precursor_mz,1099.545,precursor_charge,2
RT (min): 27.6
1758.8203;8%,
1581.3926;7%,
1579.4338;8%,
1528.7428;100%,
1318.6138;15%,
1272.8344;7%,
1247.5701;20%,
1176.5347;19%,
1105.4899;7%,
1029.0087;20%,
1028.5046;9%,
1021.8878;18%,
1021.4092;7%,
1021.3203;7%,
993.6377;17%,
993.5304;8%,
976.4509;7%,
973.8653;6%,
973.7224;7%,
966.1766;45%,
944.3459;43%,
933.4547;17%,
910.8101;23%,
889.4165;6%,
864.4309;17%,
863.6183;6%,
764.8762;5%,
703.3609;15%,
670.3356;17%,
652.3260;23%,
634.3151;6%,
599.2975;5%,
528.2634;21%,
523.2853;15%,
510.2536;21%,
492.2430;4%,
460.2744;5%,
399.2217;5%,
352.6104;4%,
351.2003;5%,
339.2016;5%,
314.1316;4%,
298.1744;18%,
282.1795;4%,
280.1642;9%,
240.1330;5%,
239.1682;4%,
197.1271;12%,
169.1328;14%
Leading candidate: AAPVTTEPLAAAESADQDLAEK
Certainty: high
Lower-ranked matches: -
Theoretical neutral mass: 2197.0750 Da | Explained intensity: 56% | Cleavages seen: 13 of 21 | Observed mass: 2197.075 Da
Marked peaks:
460.2744 → y4
703.3609 → y6
889.4165 → y8
976.4509 → y9
1105.4899 → y10
1176.5347 → y11
1247.5701 → y12
1318.6138 → y13
1528.7428 → y15
764.8762 → y15 2+
1758.8203 → y17
1028.5046 → y20 2+
240.1330 → b3
339.2016 → b4
670.3356 → b7
523.2853 → b6-H2O
652.3260 → b7-H2O
169.1328 → int PV-CO
197.1271 → int PV
280.1642 → int PVT-H2O
282.1795 → int PLA
298.1744 → int PVT
399.2217 → int PVTT
528.2634 → int PVTTE
1029.0087 → y20 2+ 13C

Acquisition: The analysed material came from Spironucleus salmonicida. Protein cleavage by trypsin. The peptides were measured on Orbitrap Fusion Lumos.